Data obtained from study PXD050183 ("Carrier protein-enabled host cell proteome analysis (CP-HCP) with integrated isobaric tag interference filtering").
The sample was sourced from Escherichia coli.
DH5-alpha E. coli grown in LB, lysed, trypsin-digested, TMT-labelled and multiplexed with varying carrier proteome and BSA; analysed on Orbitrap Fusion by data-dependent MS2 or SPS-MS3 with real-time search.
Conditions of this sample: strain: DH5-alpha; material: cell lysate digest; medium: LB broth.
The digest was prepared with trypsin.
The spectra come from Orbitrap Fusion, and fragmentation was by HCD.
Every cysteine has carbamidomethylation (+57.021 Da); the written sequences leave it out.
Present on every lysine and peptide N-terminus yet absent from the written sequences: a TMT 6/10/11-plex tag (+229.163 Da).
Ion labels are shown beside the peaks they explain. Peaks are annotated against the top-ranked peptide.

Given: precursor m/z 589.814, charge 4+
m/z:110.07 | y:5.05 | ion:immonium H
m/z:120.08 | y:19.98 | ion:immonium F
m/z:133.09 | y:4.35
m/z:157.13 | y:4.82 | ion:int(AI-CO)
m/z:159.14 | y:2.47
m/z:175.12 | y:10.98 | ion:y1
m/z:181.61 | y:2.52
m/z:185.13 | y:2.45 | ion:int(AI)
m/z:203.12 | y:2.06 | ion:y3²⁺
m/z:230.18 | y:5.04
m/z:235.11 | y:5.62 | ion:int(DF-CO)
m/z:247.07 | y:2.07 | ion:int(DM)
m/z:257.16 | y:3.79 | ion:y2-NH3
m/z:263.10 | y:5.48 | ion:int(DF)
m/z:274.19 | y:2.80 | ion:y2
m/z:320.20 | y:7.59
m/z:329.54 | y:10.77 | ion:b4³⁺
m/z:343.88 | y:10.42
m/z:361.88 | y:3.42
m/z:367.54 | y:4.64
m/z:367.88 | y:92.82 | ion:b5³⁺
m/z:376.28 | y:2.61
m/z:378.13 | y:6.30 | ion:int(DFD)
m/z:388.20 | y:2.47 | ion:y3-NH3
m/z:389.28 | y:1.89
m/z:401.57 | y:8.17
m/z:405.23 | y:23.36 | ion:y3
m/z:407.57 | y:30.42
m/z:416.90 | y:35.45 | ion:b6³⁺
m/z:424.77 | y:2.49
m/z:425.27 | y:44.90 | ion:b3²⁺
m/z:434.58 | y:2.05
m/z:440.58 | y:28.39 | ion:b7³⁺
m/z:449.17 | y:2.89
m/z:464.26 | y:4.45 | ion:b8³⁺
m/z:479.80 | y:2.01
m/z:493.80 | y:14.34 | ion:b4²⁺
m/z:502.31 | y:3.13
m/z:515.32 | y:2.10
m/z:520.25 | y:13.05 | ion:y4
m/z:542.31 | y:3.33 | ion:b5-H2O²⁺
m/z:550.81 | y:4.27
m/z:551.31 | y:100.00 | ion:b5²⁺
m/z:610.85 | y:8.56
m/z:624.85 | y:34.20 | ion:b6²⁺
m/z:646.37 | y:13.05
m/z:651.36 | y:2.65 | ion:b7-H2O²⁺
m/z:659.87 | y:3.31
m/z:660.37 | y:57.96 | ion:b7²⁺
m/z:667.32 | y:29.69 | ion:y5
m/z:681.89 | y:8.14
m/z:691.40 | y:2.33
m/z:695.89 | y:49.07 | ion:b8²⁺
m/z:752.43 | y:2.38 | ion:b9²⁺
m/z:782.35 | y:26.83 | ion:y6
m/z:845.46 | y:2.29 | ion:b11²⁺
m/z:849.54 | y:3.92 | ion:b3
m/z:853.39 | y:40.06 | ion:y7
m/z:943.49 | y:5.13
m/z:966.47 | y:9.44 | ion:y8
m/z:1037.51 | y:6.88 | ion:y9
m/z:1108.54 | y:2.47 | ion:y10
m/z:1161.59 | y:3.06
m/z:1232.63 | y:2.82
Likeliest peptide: FKDHDFAAIADFDMVR - confident
PTMs: only the fixed ones | Elemental formula: C102[13C]8H164N24[15N]2O29S | Calculated monoisotopic mass: 2355.2087 Da | Intensity explained: 83% | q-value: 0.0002 | Source protein: Purine nucleoside phosphorylase DeoD-type (deoD, P0ABP9) | Species: Escherichia coli | Residues whose order the peaks leave open: F1-D3